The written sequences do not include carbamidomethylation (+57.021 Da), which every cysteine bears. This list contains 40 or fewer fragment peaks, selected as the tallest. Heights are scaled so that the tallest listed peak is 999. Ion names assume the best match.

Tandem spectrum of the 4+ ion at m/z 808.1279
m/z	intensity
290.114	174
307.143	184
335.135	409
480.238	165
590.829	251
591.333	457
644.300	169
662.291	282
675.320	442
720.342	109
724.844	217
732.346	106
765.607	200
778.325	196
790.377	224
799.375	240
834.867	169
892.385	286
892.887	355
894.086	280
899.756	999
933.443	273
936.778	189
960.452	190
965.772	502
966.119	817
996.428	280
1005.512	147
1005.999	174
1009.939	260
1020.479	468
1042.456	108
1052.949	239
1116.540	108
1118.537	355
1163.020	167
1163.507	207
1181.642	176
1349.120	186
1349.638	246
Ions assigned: 307.143 -> y2 +CK, 1118.537 -> y9, 1042.456 -> y17++, 1163.020 -> y19++ +LQ, 1349.120 -> y22++ +PFQ, 899.756 -> y22+++, 933.443 -> y23+++ +T, 965.772 -> y24+++ +P, 335.135 -> b2 +[Carbamyl]-QY, 290.114 -> y2-NH3, 720.342 -> y12-H2O++, 834.867 -> b13-NH3++
Candidate: [Carbamyl]-QYPTPFQLQCHIESTHTPHEFSTICK
Confidence in the match: 0.90
Close rivals: nothing close
Mods: carbamylation on the N-terminus
Theoretical neutral mass: 3228.4757 Da
Error: +2.1 ppm
Cleavages seen: 7 of 25
Taxon: Homo sapiens
Order not shown by the fragments: Q1-Y2, P5-Q7, L8-Q9, C10-T17, P18-I24, C25-K26

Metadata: The biological source of the sample is Homo sapiens. The sample: strain: U2OS; treatment: untreated; time: 0 h; extract: His10-SUMO-2 conjugate purification (denaturing). Proteolytic enzyme: trypsin. MS2 fragmentation method: HCD.